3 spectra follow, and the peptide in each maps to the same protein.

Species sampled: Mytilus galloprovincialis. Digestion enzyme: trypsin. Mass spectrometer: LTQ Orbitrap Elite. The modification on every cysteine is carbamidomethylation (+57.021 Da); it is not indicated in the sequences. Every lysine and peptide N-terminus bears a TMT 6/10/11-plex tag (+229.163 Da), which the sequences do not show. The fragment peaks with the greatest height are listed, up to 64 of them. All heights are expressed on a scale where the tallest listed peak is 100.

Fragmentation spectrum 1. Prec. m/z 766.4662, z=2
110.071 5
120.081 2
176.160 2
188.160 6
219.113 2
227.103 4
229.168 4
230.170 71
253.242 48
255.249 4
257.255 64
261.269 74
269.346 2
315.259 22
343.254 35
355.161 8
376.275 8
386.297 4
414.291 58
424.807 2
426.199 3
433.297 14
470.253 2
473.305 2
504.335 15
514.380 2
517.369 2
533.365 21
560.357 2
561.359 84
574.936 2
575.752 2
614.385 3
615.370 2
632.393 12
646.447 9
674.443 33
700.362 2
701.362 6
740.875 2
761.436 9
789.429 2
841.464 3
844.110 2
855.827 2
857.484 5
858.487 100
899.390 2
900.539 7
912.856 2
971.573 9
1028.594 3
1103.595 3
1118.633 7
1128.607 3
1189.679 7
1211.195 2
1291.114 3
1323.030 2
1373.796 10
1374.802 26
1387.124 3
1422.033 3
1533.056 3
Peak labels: y1 at 376.275, y2 at 433.297, y3 at 504.335, y4 at 632.393, y5 at 761.436, y6 at 858.487, y7 at 971.573, y8 at 1118.633, y9 at 1189.679, b1 at 343.254, b2 at 414.291, b3 at 561.359, b4 at 674.443, b6 at 900.539, b7 at 1028.594, y4-H2O at 614.385, y4-NH3 at 615.370, y6-NH3 at 841.464, a1 at 315.259, a2 at 386.297, a3 at 533.365, a4 at 646.447, int. AF at 219.113, int. PE at 227.103, int. PEQ at 355.161, int. PEQA at 426.199, immonium F at 120.081, whole tag at 230.170
Call: IAFIPEQAGK (confident)

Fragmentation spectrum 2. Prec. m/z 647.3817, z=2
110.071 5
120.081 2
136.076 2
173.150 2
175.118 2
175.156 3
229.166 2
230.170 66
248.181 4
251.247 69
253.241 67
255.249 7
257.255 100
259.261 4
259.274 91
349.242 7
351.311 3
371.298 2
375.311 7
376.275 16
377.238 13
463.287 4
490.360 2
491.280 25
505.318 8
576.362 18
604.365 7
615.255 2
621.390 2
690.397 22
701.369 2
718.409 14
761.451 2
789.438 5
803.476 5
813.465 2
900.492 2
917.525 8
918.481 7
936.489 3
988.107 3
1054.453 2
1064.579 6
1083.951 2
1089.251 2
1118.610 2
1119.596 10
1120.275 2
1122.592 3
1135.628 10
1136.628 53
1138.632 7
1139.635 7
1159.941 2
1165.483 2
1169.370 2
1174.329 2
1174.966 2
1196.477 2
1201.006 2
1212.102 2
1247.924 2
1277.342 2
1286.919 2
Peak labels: y1 at 376.275, y2 at 505.318, y4 at 690.397, y5 at 803.476, y6 at 917.525, b1 at 377.238, b2 at 491.280, b3 at 604.365, b4 at 718.409, b5 at 789.438, b6 at 918.481, a1 at 349.242, a2 at 463.287, a5 at 761.451, immonium F at 120.081, whole tag at 230.170
Call: FNINAEK (confident)

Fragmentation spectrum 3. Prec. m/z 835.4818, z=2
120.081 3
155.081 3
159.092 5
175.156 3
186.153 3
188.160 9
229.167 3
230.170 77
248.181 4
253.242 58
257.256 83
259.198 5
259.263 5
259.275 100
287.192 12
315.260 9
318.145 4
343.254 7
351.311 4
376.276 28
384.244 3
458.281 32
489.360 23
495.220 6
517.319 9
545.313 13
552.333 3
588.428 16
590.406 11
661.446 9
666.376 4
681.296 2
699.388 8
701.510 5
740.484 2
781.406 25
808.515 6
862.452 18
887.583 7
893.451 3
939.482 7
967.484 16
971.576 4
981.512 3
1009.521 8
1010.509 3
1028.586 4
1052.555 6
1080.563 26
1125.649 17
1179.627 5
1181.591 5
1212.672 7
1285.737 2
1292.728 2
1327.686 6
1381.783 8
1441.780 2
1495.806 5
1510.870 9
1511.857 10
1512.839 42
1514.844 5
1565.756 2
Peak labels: y1 at 376.276, y2 at 489.360, y3 at 590.406, y4 at 661.446, y5 at 808.515, y6 at 971.576, y8 at 1125.649, y9 at 1212.672, b1 at 343.254, b2 at 458.281, b3 at 545.313, b5 at 699.388, b6 at 862.452, b7 at 1009.521, b8 at 1080.563, a1 at 315.260, a3 at 517.319, a8 at 1052.555, int. PGY at 318.145, immonium F at 120.081, whole tag at 230.170
Call: IDSPGYFATLK (confident)
Likely also present: GPPANDWIVIK, charge 2, m/z 834.50; its peaks: b2 at 384.244, b4 at 552.333, y3 at 588.428, b5 at 666.376, y4 at 701.510, b6 at 781.406, b7 at 967.484, b10 at 1292.728

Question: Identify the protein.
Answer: Filamin (MGAL_10B000650, A0A8B6DL76).